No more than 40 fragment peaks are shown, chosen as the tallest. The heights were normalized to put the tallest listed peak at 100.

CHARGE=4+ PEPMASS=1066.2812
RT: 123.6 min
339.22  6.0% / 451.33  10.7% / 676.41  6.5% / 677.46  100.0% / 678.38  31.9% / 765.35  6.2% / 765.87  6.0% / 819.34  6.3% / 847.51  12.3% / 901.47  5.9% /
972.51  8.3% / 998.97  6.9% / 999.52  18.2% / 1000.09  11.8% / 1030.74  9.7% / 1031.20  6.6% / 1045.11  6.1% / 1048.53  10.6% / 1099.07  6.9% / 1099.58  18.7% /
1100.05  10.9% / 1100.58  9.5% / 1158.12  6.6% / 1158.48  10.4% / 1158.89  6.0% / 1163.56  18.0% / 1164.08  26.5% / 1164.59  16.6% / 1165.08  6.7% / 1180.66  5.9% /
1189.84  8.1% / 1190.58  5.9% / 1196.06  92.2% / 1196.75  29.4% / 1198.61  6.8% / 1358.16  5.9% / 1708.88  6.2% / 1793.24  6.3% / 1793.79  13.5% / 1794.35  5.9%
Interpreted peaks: 339.22 [y3^2], 451.33 [y1], 677.46 [y3], 678.38 [y3+i], 847.51 [y5], 901.47 [b13^2], 972.51 [b6], 999.52 [b15^2], 1099.58 [b17^2], 1164.08 [b18^2], 1180.66 [b8-H2O], 1198.61 [b8], 1358.16 [y21^2]
Top candidate: (tmtpro)-C(cam)SEGSFLLTTFPRPVTVEPM(ox)DQLDDEEGLPEK(tmtpro) selected as M+1
Est. probability: 65%
Also possible: (tmtpro)-C(cam)SEGSFLLTTFPRPVTVEPM(ox)DQ(deam)LDDEEGLPEK(tmtpro) (prob. 15%); something else (prob. 20%)
Deamidation and a 13C precursor both add about 1 Da.

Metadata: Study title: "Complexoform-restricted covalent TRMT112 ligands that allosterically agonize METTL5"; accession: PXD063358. The sample analysed here came from Homo sapiens. Ramos cells treated with competitors (50 µM, 3 h) then alkyne probes (10 µM, 1 h); lysate click-conjugated to biotin-azide, streptavidin-enriched, on-bead trypsin digest, TMT labelled, fractionated; C18 nanoLC, Orbitrap MS3-based TMT quantification. Sample details: strain: Ramos; material: cells; extract: streptavidin enrichment of probe-labelled proteins (protein-directed ABPP); method: TMT multiplex, MS3, Orbitrap; multiplexed conditions: DMSO or competitors FWG-1A, FWG-1B, FWG-2A, FWG-2B (50 µM, 3 h) followed by alkyne probes FWG-3A, FWG-3B, FWG-4A, FWG-4B (10 µM, 1 h); fraction: 07. The peptides come from proteins digested with trypsin. Fragmentation | CID. Fragment tolerance: 0.5 m/z.